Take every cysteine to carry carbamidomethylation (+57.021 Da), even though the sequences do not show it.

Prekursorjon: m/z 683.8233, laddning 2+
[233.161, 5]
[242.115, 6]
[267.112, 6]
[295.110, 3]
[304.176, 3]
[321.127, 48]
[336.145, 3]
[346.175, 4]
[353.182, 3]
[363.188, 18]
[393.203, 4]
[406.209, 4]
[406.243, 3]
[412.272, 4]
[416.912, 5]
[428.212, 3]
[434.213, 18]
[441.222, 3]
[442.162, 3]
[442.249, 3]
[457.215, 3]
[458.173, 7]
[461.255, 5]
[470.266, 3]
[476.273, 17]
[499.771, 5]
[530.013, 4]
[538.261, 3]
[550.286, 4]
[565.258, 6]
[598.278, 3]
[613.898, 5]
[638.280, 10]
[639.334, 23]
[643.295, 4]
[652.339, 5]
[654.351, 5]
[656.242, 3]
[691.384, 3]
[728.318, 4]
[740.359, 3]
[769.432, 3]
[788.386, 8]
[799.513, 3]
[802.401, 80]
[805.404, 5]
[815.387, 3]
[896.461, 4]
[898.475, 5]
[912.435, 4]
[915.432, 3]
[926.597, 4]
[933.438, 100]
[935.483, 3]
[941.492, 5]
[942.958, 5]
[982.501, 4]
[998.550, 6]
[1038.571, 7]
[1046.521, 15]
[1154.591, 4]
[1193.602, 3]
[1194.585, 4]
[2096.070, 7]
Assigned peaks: 363.19 y3 +SEK; 476.27 y4 +L; 639.33 y5 +Y; 802.40 y6 +Y; 933.44 y7 +M; 1046.52 y8 +L; 1193.60 y9 +F; 321.13 b2 +(+42.01)-MF; 434.21 b3 +L; 565.26 b4 +M; 728.32 b5 +Y; 915.43 y7-H2O; 295.11 internal MY; 458.17 internal MYY
Possible peptides:
1) (+42.01)-MFLMYYLSEK (high)
Modified residues: acetylation on the N-terminus
Molecular formula: C65H95N11O17S2
Precursor error: -2.1 ppm
Intensity explained: 62%
Stretches of unproven order: S8-K10

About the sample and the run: The sample is from Adineta vaga. Conditions of this sample: material: whole animal soluble protein extract. The sample was digested using trypsin. What were the spectra measured on? timsTOF Pro.